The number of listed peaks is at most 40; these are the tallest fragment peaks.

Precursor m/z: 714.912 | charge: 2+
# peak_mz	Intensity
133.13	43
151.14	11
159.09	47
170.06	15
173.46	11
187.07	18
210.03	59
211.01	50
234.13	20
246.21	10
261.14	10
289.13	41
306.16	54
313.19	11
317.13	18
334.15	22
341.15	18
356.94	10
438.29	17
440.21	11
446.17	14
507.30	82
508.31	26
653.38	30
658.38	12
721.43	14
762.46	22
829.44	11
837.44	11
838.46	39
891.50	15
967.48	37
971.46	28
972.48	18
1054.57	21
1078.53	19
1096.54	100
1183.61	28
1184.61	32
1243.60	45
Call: LK(+4.03)EYEAAVEQLK(+4.03) - probable, 85% / another sequence or form - outside chance, 15%
PTMs: a SILAC label on K2 and a SILAC label on K12 | Theoretical neutral mass: 1427.8112 Da | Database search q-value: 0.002 | Order not shown by the fragments: A6-L11
Fragment assignments: [(133.13, "y1-H2O"), (151.14, "y1"), (246.21, "b2"), (658.38, "y11²⁺"), (762.46, "y7"), (891.50, "y8"), (1054.57, "y9"), (1183.61, "y10"), (1184.61, "y10 iso1")]

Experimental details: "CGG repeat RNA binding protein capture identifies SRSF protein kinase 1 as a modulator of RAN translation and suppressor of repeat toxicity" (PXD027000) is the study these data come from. Species of origin: Homo sapiens. The study captures proteins bound to CGG repeat RNA inside cells to find regulators of repeat-associated non-AUG (RAN) translation in FXTAS. HEK293T cells were SILAC-labelled, with light cells expressing a PP7-tagged AUG-nLuc control RNA, medium cells a CGG100 repeat RNA and heavy cells a GGGGCC70 repeat RNA. Tagged RNAs were pulled down via FLAG-tagged PP7 coat protein under basal conditions or after thapsigargin-induced stress, in two independent experiments. Experimental condition: strain: HEK293T; material: cells; extract: FLAG pull-down of PP7-tagged RNA. Cleavage enzyme: trypsin. The spectra come from Orbitrap Fusion, and fragmentation was by HCD.